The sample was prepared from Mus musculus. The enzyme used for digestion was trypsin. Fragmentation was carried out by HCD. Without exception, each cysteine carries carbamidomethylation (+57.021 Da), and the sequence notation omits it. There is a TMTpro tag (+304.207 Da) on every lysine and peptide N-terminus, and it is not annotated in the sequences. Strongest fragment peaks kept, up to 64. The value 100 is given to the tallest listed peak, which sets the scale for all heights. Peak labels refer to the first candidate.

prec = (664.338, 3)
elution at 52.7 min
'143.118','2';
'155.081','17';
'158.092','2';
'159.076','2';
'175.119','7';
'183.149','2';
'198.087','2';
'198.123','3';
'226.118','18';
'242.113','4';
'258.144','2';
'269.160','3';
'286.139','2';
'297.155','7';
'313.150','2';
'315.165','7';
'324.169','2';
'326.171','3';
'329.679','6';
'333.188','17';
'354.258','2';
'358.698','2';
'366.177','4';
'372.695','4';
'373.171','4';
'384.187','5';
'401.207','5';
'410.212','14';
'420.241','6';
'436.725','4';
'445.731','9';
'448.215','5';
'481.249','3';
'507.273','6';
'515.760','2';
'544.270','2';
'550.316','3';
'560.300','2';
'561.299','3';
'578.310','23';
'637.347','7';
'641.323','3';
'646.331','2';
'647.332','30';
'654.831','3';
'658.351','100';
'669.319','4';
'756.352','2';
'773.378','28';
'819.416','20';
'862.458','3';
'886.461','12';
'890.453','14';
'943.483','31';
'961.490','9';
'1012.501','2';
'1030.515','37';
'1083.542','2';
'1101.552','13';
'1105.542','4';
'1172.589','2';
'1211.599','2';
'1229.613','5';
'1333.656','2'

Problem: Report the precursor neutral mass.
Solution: 1989.992 Da, found by subtracting 1.00728 from the m/z and multiplying the difference by 3.

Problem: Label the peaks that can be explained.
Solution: 155.081 internal-PG, 158.092 y1-NH3, 159.076 internal-SA, 175.119 y1, 226.118 internal-PGA, 242.113 internal-SPG, 258.144 internal-SGL, 286.139 internal-GLD, 297.155 internal-PGAA, 313.150 internal-ASPG, 326.171 internal-LDP, 329.679 y6++, 333.188 y3, 373.171 internal-SGLD, 384.187 internal-PGAAS, 420.241 b1, 448.215 y4, 507.273 b2, 515.760 y10++, 544.270 y5-NH3, 550.316 a3, 560.300 b3-H2O, 561.299 y5, 578.310 b3, 641.323 y6-NH3, 647.332 b4-H2O, 654.831 y14-H2O++, 658.351 y6, 756.352 y7-NH3, 773.378 y7, 819.416 b6, 862.458 a7, 886.461 y8, 890.453 b7, 943.483 y9, 961.490 b8, 1012.501 y10-H2O, 1030.515 y10, 1083.542 y11-H2O, 1101.552 y11, 1105.542 b10, 1172.589 y12, 1211.599 y13-H2O, 1229.613 y13, 1333.656 b12

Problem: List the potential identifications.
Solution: DSASPGAASGLDPLDSAR, confident

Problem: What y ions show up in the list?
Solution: y1, y3, y4, y5, y6, y7, y8, y9, y10, y11, y12 and y13.

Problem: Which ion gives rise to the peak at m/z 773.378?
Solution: The identity of the m/z 773.378 peak is y7: the last 7 residues (DPLDSAR), charge 1+.

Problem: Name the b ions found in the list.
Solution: b1, b2, b3, b6, b7, b8, b10 and b12.